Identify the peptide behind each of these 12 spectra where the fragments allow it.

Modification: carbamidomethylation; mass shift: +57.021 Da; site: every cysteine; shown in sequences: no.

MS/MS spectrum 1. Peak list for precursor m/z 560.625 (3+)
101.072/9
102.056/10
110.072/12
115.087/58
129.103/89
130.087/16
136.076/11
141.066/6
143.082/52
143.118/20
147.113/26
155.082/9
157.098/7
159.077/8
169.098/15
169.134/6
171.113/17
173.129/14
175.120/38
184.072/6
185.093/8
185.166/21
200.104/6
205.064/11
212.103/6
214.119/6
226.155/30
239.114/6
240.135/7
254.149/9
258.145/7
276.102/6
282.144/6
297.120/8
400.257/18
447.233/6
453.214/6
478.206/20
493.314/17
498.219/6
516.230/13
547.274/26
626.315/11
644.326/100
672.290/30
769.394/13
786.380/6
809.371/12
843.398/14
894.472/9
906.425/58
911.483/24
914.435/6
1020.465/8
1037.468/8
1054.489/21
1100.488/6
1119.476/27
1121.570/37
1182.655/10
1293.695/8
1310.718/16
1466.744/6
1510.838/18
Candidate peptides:
  AAASNEPKPAVPPSSEK, probability 90%
Calculated mass: 1678.8526 Da | Share of listed intensity explained: 41% | Protein: AF4/FMR2 family member 1 (AFF1, P51825) | Residues: 653-669
Annotation:
102.056 imm E
115.087 a2
129.103 y1-H2O
130.087 y1-NH3
143.082 b2
147.113 y1
214.119 b3
258.145 y2-H2O
282.144 int. PPS
493.314 int. PKPAV
498.219 int. PPSSE
547.274 y5
626.315 y6-H2O
644.326 y6
911.483 y9
1466.744 y14

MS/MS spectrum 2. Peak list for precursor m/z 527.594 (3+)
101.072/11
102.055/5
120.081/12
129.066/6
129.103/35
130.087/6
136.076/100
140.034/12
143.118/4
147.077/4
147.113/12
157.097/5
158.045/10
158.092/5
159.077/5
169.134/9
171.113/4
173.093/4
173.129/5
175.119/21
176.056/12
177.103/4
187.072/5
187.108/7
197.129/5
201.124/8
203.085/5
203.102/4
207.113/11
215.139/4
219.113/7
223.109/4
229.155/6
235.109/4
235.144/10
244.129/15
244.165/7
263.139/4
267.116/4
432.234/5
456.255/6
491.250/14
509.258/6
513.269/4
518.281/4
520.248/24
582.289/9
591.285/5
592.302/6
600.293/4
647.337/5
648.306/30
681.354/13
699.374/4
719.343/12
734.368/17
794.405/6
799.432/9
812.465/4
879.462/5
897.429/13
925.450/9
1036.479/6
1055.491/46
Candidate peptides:
  PVSSAASVYAGAGGSGSR, probability 90%
Calculated mass: 1579.7590 Da | Share of listed intensity explained: 37%
Annotation:
136.076 imm Y
158.092 y1-NH3
169.134 a2
175.119 y1
197.129 b2
223.109 y5-H2O 2+
513.269 b6
520.248 y6
582.289 b7-H2O
591.285 y7
600.293 b7
648.306 y8
681.354 b8-H2O
699.374 b8
719.343 y9

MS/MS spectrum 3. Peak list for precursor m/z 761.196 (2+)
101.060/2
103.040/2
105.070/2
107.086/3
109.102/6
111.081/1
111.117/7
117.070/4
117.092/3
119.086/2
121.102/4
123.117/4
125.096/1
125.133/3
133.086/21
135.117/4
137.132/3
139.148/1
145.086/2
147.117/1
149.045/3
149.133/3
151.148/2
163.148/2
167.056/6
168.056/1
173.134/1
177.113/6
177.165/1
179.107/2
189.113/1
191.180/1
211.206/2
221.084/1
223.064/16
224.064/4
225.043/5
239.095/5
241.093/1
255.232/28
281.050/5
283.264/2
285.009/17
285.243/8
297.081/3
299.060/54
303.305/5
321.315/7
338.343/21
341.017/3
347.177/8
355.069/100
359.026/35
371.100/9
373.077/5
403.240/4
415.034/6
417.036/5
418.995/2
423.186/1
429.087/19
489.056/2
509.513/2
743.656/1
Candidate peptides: unassigned

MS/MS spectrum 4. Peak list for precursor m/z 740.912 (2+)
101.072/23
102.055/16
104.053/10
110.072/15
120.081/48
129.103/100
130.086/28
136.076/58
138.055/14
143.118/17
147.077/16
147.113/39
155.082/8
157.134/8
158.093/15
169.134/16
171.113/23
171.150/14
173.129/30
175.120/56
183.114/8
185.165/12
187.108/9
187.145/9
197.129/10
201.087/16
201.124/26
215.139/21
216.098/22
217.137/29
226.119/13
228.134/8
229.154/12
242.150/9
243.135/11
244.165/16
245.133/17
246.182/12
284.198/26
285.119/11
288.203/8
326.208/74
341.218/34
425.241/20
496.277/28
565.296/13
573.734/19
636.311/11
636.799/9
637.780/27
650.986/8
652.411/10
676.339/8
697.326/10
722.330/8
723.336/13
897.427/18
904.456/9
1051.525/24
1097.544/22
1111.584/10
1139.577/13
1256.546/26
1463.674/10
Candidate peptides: no reliable match

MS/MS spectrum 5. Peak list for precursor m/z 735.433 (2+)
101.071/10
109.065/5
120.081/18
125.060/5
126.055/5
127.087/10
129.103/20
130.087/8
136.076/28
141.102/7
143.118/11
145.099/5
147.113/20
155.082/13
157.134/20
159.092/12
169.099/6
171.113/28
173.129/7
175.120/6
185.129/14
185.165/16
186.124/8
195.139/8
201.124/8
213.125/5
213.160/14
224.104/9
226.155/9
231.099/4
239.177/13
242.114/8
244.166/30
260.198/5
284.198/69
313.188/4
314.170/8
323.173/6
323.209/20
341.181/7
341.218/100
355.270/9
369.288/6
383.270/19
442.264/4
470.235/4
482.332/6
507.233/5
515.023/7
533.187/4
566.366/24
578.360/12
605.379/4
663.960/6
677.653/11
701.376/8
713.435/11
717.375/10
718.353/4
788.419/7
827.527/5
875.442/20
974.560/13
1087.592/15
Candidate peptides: unidentified

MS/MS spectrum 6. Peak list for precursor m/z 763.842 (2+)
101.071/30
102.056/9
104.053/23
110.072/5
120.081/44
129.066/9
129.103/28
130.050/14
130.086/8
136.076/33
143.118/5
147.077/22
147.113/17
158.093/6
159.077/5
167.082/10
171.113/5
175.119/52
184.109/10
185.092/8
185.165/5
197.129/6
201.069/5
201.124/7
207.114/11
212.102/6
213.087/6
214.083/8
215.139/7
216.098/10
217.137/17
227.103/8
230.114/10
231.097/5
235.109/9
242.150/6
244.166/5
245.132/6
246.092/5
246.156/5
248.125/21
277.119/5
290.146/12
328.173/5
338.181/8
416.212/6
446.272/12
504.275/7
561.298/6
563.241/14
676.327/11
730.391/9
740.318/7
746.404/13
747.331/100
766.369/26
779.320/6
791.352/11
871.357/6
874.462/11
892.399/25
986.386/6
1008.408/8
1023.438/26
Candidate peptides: unassigned

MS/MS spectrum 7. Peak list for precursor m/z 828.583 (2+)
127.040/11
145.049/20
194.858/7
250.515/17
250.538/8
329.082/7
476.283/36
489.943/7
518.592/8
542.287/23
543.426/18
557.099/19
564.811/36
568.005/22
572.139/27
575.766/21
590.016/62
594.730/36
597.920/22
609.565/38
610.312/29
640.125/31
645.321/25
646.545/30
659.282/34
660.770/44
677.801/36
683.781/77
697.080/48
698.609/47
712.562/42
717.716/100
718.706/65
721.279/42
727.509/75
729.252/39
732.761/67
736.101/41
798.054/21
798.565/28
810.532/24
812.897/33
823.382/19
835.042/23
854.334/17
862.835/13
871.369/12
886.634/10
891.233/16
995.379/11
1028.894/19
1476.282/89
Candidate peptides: unassigned

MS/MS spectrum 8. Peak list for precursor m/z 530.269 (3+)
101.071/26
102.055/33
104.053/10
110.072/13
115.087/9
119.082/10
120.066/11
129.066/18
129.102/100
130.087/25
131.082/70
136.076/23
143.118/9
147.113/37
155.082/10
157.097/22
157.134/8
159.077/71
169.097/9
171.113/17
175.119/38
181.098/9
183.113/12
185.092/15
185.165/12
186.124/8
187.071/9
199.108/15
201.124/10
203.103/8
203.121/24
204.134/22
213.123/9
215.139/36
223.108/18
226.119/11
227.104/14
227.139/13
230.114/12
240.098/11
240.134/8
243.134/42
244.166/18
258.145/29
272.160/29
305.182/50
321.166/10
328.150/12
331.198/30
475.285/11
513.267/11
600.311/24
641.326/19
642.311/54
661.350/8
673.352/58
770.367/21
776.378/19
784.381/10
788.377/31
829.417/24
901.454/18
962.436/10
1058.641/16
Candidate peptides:
  ESSPKGRSSSASSPPK, probability 80%
Annotation:
102.055 a1
129.102 y1-H2O
130.087 y1-NH3
147.113 y1
171.113 y3 2+
227.139 y2-NH3
244.166 y2
258.145 y5 2+
673.352 y7
829.417 b8

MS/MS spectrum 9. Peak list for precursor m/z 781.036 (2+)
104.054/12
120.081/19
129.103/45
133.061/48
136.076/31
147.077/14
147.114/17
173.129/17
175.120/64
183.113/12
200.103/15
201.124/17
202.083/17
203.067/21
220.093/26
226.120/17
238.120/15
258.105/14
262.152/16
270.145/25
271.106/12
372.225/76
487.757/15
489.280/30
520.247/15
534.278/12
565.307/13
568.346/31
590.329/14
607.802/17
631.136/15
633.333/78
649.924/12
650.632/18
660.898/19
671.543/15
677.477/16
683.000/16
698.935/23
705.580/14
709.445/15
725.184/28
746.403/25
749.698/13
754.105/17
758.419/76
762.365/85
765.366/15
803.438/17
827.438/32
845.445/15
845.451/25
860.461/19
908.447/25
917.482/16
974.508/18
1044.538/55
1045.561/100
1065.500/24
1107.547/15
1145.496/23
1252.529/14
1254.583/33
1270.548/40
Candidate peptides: no confident match

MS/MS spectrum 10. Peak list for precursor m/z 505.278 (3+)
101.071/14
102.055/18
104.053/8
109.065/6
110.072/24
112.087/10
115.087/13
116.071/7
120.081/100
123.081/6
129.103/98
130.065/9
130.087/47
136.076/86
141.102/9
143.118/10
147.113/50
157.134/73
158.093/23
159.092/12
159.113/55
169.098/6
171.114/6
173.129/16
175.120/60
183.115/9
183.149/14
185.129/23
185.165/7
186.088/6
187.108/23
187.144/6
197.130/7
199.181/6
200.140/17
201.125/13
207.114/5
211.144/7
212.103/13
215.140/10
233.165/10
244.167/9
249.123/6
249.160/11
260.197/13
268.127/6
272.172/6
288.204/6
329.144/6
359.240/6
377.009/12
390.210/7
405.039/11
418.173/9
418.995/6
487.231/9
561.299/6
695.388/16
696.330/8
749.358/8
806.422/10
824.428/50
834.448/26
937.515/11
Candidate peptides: no peptide assigned

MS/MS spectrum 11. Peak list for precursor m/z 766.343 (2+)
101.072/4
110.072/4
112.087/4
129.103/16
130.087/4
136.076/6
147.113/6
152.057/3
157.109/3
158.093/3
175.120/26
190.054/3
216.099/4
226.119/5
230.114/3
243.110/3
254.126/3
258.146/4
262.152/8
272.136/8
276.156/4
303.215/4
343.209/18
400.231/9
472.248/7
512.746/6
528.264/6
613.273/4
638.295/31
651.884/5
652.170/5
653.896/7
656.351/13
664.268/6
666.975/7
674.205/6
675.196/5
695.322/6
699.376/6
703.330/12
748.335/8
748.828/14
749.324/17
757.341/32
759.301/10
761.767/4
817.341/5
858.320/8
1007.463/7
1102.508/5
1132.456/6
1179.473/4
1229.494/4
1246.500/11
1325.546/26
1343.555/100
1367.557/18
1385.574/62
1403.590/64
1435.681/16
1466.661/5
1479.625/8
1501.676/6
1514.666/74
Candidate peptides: none found

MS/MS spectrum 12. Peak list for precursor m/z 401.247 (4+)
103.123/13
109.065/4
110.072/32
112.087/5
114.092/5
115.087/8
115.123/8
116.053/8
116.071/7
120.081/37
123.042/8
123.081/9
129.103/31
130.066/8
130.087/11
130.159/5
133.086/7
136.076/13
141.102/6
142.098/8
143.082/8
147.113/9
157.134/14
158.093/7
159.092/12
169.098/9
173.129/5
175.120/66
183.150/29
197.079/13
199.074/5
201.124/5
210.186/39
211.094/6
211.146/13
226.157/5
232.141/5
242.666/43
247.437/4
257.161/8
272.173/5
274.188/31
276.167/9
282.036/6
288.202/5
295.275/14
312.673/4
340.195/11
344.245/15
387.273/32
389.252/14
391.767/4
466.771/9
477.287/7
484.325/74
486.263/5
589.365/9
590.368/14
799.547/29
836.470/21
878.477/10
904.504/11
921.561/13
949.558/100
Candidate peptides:
  KTDKLIGFSKPIVR, probability 75%
Annotation:
112.087 imm R-NH3
120.081 imm F
158.093 y1-NH3
175.120 y1
242.666 y4 2+
257.161 y2-NH3
274.188 y2
387.273 y3
484.325 y4

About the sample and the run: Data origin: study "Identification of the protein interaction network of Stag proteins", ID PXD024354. The sample analysed here came from Homo sapiens. The sample was digested using trypsin. Instrument for these spectra: Q Exactive. Multiply charged fragments may be listed at their singly charged m/z, since the data were charge-deconvoluted.